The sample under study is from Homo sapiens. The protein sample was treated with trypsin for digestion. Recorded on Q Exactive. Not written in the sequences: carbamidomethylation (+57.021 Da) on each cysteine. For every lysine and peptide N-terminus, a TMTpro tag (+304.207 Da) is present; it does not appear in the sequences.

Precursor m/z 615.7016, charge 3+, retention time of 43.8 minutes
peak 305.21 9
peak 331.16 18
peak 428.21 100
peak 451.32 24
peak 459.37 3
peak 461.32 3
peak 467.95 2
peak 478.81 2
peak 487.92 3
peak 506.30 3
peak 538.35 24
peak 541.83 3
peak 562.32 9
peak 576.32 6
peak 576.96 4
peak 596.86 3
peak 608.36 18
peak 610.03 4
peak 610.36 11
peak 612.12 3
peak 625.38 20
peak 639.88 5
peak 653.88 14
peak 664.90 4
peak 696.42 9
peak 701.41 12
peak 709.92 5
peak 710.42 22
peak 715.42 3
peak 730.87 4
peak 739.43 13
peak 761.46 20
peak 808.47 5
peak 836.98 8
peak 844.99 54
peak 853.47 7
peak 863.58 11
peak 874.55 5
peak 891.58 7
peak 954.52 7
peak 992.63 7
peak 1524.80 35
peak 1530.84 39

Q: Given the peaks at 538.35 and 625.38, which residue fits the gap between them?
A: The spacing of 87.03 matches serine (S), whose residue mass is 87.03.

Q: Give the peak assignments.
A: {"y1": 451.32, "b1": 461.32, "y2": 538.35, "y3-NH3": 608.36, "prec-NH3 3+": 610.03, "y3": 625.38, "y4": 739.43, "b4-NH3": 761.46, "y5": 853.47, "a5": 863.58, "b5-NH3": 874.55, "b5": 891.58, "y6": 954.52, "b6": 992.63}

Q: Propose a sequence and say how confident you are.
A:
  RLGFITNNSSK - 0.99

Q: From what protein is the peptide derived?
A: Glycerol-3-phosphate phosphatase (PGP, A6NDG6), residues 62 to 72.

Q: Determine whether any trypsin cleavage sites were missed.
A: Yes; the enzyme missed 1, after R1.

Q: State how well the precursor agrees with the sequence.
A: From the calculated m/z, 615.6995, an error of +3.5 ppm follows.

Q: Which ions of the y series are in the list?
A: y1, y2, y3, y4, y5 and y6.